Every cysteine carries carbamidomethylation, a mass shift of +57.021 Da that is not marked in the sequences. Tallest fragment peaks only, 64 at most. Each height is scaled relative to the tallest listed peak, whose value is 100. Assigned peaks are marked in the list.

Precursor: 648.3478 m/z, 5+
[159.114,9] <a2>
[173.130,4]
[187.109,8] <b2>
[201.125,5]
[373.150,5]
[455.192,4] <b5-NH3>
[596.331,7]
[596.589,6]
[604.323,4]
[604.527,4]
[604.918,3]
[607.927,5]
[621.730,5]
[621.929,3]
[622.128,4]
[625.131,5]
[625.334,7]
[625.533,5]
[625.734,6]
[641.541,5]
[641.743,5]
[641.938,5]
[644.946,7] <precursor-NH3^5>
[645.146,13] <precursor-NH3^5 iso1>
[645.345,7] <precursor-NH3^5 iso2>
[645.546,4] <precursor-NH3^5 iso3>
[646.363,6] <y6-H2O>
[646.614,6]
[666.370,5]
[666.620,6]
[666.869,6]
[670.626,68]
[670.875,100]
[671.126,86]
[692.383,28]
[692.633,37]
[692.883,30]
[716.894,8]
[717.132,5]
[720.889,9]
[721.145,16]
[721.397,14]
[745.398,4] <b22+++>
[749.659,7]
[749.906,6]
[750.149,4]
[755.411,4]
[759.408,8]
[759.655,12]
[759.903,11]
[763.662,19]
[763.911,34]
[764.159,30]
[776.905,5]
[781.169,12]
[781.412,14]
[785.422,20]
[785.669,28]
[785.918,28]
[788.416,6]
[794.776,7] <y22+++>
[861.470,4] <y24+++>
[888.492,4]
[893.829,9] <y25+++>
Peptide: VSGNNSPSLSNGGFKPSRPPRPSRPPPPTPR
Estimated probability: 60%
Lower-ranked matches: another sequence or form (40%)

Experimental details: This sample is of Homo sapiens origin. The protease here was trypsin. Fragmented by HCD.